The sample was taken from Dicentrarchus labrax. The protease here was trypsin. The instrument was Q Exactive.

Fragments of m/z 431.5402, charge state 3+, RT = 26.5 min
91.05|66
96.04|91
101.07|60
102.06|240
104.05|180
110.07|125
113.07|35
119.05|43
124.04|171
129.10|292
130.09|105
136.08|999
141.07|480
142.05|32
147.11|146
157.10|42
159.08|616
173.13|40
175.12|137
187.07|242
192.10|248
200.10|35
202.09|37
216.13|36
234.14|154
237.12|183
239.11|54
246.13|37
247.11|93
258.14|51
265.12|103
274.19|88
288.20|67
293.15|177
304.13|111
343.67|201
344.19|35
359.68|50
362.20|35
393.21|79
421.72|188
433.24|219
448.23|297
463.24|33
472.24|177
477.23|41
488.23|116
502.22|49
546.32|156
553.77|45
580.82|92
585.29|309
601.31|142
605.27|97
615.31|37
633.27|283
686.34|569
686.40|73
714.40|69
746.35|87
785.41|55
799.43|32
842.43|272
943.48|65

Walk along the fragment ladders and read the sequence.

A neutral mass of 1291.599 Da follows from the precursor at m/z 431.5402 with charge 3+.

From the C-terminus, the y series, with water plus one proton (19.018) as its origin:
y1 175.12: +156.10 = R
y2 288.20: +113.08 = L/I
y3 448.23: +160.03 = C(+57.02)
y4 585.29: +137.06 = H
y5 686.34: +101.05 = T
y6 785.41: +99.07 = V
y7 842.43: +57.02 = G
y8 943.48: +101.05 = T
Intact peptide (MH+) less the final y ion: 349.13 = a gap that could be W + Y

Putting the steps together: (349.13 Da)TGVTHC[+57.0215]LR. This is not a full sequence. Any L could be I.

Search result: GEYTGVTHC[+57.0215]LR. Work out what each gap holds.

The gap of 349.13 is GEY, calculated 349.127.
Peptide mass: 1291.598 Da (calculated).

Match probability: 99%
Ion assignments:
- immonium E, 102.06
- immonium H, 110.07
- internal GV-CO, 129.10
- immonium Y, 136.08
- internal GV, 157.10
- a2, 159.08
- y1, 175.12
- b2, 187.07
- internal YT-CO, 237.12
- internal TH, 239.11
- internal YT-H2O, 247.11
- internal TGV, 258.14
- internal YT, 265.12
- y2, 288.20
- y4 2+, 293.15
- y5 2+, 343.67
- y6 2+, 393.21
- y7 2+, 421.72
- y3, 448.23
- y8-H2O 2+, 463.24
- y8 2+, 472.24
- y9 2+, 553.77
- y4, 585.29
- y5, 686.34
- y6, 785.41
- y7, 842.43
- y8, 943.48
Likely co-fragmented peptide: MSREEILAQSK, charge 3, m/z 431.23; its peaks: y1 147.11, y2 234.14, y3 362.20, y4 433.24, y5 546.32, b5 633.27, b6 746.35